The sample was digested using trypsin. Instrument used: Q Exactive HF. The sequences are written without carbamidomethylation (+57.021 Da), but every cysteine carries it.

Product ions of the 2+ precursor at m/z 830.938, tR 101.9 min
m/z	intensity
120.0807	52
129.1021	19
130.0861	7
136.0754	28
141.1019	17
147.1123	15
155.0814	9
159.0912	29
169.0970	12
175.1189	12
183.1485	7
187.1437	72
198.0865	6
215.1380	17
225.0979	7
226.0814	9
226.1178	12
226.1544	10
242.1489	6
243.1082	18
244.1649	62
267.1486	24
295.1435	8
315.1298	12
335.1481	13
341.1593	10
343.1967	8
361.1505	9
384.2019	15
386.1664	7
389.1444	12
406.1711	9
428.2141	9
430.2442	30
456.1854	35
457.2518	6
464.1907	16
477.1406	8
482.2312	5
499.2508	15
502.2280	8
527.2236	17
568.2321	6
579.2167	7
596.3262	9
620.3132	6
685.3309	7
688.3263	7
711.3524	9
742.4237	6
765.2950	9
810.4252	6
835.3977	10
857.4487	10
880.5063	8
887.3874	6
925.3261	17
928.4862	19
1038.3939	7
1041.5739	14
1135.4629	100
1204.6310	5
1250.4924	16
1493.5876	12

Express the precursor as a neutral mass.
1659.861 Da, which is the difference m/z − 1.00728 multiplied by 2.

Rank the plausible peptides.
1) TIQNYLADQALWPK - high, 99%

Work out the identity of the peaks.
y1: 147.1123
y2: 244.1649
y3: 430.2442
y6: 742.4237
y7: 857.4487
y8: 928.4862
y9: 1041.5739
y10: 1204.6310
b2: 215.1380
b3: 343.1967
y1-H2O: 129.1021
y1-NH3: 130.0861
y2-H2O: 226.1544
a2: 187.1437
ADQ internal: 315.1298
ADQA internal: 386.1664
QNY internal: 406.1711
LADQ internal: 428.2141
Imm-Y: 136.0754
Imm-W: 159.0912